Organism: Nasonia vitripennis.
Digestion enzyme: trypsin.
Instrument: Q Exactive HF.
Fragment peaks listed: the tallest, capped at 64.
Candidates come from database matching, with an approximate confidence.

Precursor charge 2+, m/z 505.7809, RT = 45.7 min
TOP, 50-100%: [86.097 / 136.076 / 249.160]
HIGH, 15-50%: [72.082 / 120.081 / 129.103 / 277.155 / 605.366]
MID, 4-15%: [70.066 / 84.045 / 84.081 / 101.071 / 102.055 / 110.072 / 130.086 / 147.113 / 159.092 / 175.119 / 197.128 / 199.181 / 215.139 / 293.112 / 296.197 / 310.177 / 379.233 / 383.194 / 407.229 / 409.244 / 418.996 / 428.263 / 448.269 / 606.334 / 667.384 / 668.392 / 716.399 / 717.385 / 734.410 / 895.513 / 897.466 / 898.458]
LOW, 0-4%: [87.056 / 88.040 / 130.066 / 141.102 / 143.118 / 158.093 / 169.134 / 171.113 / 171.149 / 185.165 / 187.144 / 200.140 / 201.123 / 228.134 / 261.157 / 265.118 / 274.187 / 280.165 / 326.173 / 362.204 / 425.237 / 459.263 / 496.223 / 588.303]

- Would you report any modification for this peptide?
  No, there is none to report.

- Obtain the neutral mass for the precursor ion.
  Multiplying (m/z − 1.00728) by 2 gives a neutral mass of 1009.547 Da.

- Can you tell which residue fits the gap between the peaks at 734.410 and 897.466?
  Between the peaks lies a gap of 163.056, matching tyrosine (Y), for which the residue mass is 163.063.

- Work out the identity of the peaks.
  147.11 -> y1+ +K | 310.18 -> y2+ +Y | 409.24 -> y3+ +V | 605.37 -> y5+ +PV | 734.41 -> y6+ +E | 897.47 -> y7+ +Y | 277.16 -> b2+ +LY | 129.10 -> y1-H2O+ | 130.09 -> y1-NH3+ | 716.40 -> y6-H2O+ | 717.39 -> y6-NH3+ | 249.16 -> a2+ | 169.13 -> int PV-CO | 197.13 -> int PV | 265.12 -> int YE-CO | 293.11 -> int YE | 296.20 -> int PVV | 326.17 -> int EPV | 425.24 -> int EPVV | 459.26 -> int PVVY | 70.07 -> immonium P | 72.08 -> immonium V | 84.05 -> immonium E-H2O | 84.08 -> immonium K-NH3 | 86.10 -> immonium L/I | 102.06 -> immonium E | 136.08 -> immonium Y

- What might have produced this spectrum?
  LYEPVVYK
Assignment confidence: secure

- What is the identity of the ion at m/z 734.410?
  You are looking at y6+ at m/z 734.410, which corresponds to the last 6 residues (EPVVYK), charge 1+.